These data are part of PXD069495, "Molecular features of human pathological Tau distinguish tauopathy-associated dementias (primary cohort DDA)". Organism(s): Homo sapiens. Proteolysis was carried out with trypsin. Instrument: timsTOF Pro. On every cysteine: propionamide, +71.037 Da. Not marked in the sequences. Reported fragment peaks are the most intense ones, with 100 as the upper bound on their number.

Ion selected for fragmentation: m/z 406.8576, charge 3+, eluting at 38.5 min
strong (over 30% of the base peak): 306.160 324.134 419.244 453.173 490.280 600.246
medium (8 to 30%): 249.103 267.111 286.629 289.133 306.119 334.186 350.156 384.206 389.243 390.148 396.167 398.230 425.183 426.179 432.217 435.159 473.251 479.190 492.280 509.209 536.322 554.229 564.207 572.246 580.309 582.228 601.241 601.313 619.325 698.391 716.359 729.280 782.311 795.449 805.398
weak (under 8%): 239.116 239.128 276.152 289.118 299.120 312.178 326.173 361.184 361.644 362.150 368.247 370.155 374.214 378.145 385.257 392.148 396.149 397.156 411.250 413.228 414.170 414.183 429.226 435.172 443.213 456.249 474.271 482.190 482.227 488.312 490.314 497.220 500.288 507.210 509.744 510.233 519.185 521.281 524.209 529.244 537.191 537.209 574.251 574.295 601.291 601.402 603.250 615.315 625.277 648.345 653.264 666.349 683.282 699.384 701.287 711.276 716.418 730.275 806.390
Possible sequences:
1. GEHEFEALMR 0.99
Modified residues: none
Theoretical neutral mass: 1217.5499 Da
Precursor error: +0.9 ppm
Cleavages seen: 6 of 9
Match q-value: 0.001
Protein match: Beta-adducin (ADD2, P35612)
Termini: one end was not made by the enzyme
Order not shown by the fragments: G1-H3, M9-R10
Peak annotations: y4 (490.280), y3 (419.244), b4 (453.173), y2 (306.160), b5 (600.246), b3 (324.134), y5-H2O (601.313), b5-H2O (582.228), a5 (572.246), y2-NH3 (289.133), b3-H2O (306.119), y5 (619.325), b7-H2O (782.311), b6 (729.280), EH internal (267.111), y4-NH3 (473.251), b4-H2O (435.159), b6-H2O (711.276), EH-CO internal (239.116), a6 (701.287), EHE internal (396.149)